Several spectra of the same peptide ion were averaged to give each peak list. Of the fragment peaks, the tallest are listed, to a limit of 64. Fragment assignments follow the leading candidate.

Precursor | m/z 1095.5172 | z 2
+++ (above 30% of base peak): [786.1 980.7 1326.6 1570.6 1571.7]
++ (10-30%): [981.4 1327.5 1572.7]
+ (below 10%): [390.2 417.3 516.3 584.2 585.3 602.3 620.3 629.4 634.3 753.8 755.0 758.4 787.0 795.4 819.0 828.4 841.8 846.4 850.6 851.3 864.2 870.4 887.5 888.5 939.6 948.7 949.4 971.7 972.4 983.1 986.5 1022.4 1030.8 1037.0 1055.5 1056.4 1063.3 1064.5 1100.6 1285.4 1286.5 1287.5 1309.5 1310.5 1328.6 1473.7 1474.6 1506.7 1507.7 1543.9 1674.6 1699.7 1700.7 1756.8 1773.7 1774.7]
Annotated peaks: 417.3 (y4); 516.3 (y5); 602.3 (b5-H2O); 620.3 (b5); 629.4 (y6); 758.4 (y7); 786.1 (y14(2+)); 846.4 (b7-H2O); 850.6 (y15(2+)); 864.2 (b7); 887.5 (y8); 888.5 (y8 isotope); 980.7 (y17(2+)); 986.5 (y9); 1100.6 (y10); 1285.4 (b11-H2O); 1326.6 (y12); 1327.5 (y12 isotope); 1473.7 (y13); 1474.6 (y13 isotope); 1570.6 (y14); 1571.7 (y14 isotope); 1699.7 (y15); 1700.7 (y15 isotope); 1773.7 (b15); 1774.7 (b15 isotope)
Shortlist:
- ETPYEPM(+15.99)PENVEEIVAQAK	99%
Mods: oxidation on M7
Calculated monoisotopic mass: 2189.0198 Da
Explained intensity: 72%
Bonds covered: 12 of 18
Protein: Peptide transporter CstA (cstA, P15078)
Species: Escherichia coli

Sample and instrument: Species sampled: Escherichia coli. Ions fragmented via CID. Fragment m/z values are accurate only to about 0.5.